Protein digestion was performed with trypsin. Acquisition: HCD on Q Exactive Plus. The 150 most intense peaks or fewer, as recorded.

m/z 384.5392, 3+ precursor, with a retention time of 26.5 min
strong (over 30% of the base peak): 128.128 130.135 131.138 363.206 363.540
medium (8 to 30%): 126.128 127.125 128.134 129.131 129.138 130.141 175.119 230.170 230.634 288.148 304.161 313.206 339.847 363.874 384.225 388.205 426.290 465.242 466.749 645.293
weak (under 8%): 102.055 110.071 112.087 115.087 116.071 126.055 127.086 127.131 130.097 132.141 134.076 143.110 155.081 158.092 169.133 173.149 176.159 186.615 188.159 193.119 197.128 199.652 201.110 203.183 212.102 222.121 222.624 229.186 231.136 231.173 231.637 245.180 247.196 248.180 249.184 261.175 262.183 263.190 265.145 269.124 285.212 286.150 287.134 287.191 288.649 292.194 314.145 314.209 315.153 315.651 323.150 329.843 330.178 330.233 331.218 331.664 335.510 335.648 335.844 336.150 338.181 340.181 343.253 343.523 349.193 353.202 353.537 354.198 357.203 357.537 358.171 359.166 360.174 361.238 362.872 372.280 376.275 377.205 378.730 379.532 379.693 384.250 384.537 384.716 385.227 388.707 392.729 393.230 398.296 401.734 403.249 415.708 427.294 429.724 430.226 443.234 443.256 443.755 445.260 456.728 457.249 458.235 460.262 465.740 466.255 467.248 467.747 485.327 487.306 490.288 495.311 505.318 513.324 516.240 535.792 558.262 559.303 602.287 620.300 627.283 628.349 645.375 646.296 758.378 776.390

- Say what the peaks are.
  102.06 (imm E) | 112.09 (imm R-NH3) | 126.13 (reporter) | 127.13 (reporter) | 127.13 (reporter) | 128.13 (reporter) | 128.13 (reporter) | 129.13 (reporter) | 129.14 (reporter) | 130.14 (reporter) | 130.14 (reporter) | 131.14 (reporter) | 132.14 (reporter M+1) | 158.09 (y1-NH3) | 175.12 (y1) | 222.12 (y3-NH3^2) | 222.62 (y3-NH3^2 M+1) | 230.17 (intact tag) | 230.63 (y3^2) | 231.14 (y3^2 M+1) | 231.17 (intact tag M+1) | 231.64 (y3^2 M+2) | 286.15 (y2-H2O) | 287.13 (y2-NH3) | 288.15 (y4^2) | 288.65 (y4^2 M+1) | 304.16 (y2) | 323.15 (y5-NH3^2) | 331.66 (y5^2) | 359.17 (int SDR) | 363.21 (parent-CH4SO^3) | 363.54 (parent-CH4SO^3 M+1) | 363.87 (parent-CH4SO^3 M+2) | 377.21 (b1) | 379.69 (y6-NH3^2) | 384.54 (parent^3) | 388.21 (y6^2) | 388.71 (y6^2 M+1) | 426.29 (b2-CH4SO) | 427.29 (b2-CH4SO M+1) | 443.23 (y3-NH3) | 460.26 (y3) | 490.29 (b2) | 513.32 (b3-CH4SO) | 558.26 (y4-NH3) | 628.35 (b4-CH4SO) | 645.29 (y5-NH3) | 646.30 (y5-NH3 M+1) | 758.38 (y6-NH3)

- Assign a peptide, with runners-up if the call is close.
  {"[TMT6plex]-M[Oxidation]LSDRER": "confident, 99%"}

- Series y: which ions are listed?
  y1, y2, y3, y4, y5 and y6.

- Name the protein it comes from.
  Lamin-B1 (Lmnb1, P14733), residues 339 to 345.

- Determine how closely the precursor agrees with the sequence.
  Error in ppm: -0.8 (calculated m/z 384.5395).

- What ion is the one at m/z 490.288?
  The annotation at m/z 490.288 is b2, which stands for the first 2 residues (ML), charge 1+.